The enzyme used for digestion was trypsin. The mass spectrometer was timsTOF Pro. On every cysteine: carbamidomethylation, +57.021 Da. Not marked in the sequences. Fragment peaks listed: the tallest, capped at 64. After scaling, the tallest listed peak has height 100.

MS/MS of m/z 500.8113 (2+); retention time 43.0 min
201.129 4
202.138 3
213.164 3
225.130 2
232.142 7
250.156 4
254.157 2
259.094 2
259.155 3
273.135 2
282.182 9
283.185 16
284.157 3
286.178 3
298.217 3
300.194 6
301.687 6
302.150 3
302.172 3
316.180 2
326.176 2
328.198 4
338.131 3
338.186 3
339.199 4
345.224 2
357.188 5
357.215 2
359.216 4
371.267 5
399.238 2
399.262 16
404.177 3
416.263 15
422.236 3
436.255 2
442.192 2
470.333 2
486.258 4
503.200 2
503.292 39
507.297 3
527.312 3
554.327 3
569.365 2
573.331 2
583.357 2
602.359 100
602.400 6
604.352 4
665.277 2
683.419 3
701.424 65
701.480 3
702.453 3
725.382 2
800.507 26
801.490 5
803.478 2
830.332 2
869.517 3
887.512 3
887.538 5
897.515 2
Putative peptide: LSVVVSALGR
Estimated confidence: very strong, 99%
Calculated mass: 999.6077 Da | Precursor error: +0.4 ppm | Matched intensity: 70% | Cleavage: one end was not made by the enzyme | Order not shown by the fragments: G9-R10
Ions assigned:
y2	232.142
b3-H2O	282.182
internal-SVV	286.178
b3	300.194
y6^2	301.687
y3-NH3	328.198
y3	345.224
internal-VVSA	357.215
a4	371.267
y4-NH3	399.238
b4	399.262
y4	416.263
y5-NH3	486.258
y5	503.292
y6	602.359
y7-H2O	683.419
y7	701.424
y8	800.507
y9-H2O	869.517
y9	887.538